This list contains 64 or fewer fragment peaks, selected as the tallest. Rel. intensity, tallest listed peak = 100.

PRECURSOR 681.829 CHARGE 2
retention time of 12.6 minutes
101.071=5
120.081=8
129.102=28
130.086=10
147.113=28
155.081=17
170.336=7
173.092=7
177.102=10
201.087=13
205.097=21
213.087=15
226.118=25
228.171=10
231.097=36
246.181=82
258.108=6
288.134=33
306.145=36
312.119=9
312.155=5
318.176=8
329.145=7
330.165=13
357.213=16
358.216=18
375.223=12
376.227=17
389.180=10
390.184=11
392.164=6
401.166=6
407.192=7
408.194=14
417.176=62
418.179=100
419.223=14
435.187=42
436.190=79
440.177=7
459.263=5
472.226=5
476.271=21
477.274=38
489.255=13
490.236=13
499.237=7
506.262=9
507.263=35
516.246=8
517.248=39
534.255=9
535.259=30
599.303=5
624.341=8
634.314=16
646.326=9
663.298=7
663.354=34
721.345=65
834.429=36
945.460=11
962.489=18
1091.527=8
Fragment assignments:
ion	m/z
y1 +K	147.11
y3 +GN	318.18
y4 +T	419.22
y6 +SQ	634.31
y7 +S	721.35
y8 +I	834.43
y9 +Q	962.49
y10 +E	1091.53
b2 +AT[Formyl]	201.09
b4 +AE	401.17
y1-H2O	129.10
y1-NH3	130.09
y9-NH3	945.46
a2	173.09
immonium Q	101.07
Best candidate: AT[Formyl]AEQISSQTGNK, speculative / [Formyl]-ATAEQISSQTGNK, speculative
Observed mass: 1361.643 Da

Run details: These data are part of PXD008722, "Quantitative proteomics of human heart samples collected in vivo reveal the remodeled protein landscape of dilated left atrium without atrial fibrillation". Sample source (organism): Homo sapiens. Sample details: material: right atrium biopsy; clinical group: mitral valve regurgitation; fraction: 1. Protease used: trypsin. Setup: Q Exactive, HCD.